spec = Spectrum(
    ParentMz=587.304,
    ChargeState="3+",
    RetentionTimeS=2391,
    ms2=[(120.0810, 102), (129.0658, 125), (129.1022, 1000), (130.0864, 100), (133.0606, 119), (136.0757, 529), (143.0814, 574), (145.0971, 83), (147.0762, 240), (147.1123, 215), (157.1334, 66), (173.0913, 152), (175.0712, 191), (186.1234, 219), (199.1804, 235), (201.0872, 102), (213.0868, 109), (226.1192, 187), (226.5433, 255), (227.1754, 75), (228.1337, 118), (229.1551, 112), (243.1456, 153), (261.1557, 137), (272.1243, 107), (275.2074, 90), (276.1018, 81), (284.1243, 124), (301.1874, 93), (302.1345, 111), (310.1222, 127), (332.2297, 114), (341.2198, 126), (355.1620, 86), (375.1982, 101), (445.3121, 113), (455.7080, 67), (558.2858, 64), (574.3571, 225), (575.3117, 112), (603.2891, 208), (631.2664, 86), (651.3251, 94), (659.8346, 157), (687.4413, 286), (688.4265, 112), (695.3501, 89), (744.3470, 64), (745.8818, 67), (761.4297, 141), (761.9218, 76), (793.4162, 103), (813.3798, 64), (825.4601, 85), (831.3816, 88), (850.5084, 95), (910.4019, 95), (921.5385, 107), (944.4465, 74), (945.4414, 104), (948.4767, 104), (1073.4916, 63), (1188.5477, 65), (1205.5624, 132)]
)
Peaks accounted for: 147.11 (y1); 275.21 (y2); 332.23 (y3); 445.31 (y4); 574.36 (y5); 687.44 (y6); 850.51 (y7); 921.54 (y8); 793.42 (y13²⁺); 175.07 (b2); 910.40 (b8); 455.71 (b8²⁺); 129.10 (y1-H2O); 130.09 (y1-NH3); 147.08 (a2); 136.08 (immonium Y)
Best candidate: SSM[Oxidation]EKIM[Oxidation]AYIEIGKK (prob. 0.99)
Mods: oxidation on M3 and oxidation on M7
Molecular formula: C76H130N18O25S2
Calculated monoisotopic mass: 1758.8896 Da
Explained intensity: 38%
Bonds covered: 9 of 14
From protein: L-glutamate gamma-semialdehyde dehydrogenase (Ferpe_1995, H9UEV0)
Taxon: Fervidobacterium pennivorans
Residues the ladder does not order: M3-M7

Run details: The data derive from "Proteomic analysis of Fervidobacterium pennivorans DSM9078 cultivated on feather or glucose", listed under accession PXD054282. The sample was obtained from Fervidobacterium pennivorans DSM 9078. Sample conditions: strain: DSM 9078; genome: CP003260. Peptides were generated by digestion with trypsin. Data were collected on Orbitrap Exploris 480.